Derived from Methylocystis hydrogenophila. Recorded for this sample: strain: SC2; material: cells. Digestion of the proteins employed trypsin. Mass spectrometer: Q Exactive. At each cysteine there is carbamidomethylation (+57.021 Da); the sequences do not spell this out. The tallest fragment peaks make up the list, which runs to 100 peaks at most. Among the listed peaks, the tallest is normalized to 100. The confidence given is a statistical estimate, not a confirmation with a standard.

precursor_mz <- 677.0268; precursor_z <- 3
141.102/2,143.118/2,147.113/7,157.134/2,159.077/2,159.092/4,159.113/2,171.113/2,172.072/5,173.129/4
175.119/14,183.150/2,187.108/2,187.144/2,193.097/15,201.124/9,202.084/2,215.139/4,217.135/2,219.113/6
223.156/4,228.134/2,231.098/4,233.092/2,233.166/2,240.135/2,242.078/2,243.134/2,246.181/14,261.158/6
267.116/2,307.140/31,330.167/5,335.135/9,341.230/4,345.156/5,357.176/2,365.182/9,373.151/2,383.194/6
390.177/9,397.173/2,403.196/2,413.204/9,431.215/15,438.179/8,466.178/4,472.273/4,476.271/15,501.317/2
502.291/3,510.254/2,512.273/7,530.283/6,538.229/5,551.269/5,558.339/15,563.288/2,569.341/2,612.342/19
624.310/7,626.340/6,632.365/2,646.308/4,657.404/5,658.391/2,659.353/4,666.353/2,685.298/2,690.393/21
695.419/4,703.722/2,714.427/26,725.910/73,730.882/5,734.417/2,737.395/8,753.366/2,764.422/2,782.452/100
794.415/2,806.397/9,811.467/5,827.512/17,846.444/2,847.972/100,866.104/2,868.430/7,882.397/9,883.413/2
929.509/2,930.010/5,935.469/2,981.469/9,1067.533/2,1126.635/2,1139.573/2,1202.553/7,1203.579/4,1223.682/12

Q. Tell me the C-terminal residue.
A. R, that is, arginine.

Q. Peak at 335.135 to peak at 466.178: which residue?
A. The peaks are 131.043 apart, matching methionine (M) with residue mass 131.040.

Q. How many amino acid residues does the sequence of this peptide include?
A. 20 amino acid residues.

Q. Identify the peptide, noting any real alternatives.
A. GGGYMLARPPSDIGVGNIVR
Confidence: very strong

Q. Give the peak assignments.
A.
143.118 int(IG-28)
171.113 int(IG)
172.072 b3
175.119 y1
228.134 int(NI)
307.140 a4
335.135 b4
341.230 int(LAR)
397.173 int(PPSD)
413.204 int(PSDI)
438.179 a5
466.178 b5
472.273 int(MLAR)
501.317 y4
510.254 int(PPSDI)
558.339 y5
612.342 y12(2+)
657.404 y6
690.393 y13(2+)
714.427 y7
725.910 y14(2+)
782.452 y15(2+)
806.397 b8
827.512 y8
847.972 y16(2+)
929.509 y17(2+)
1126.635 y11
1202.553 b12
1223.682 y12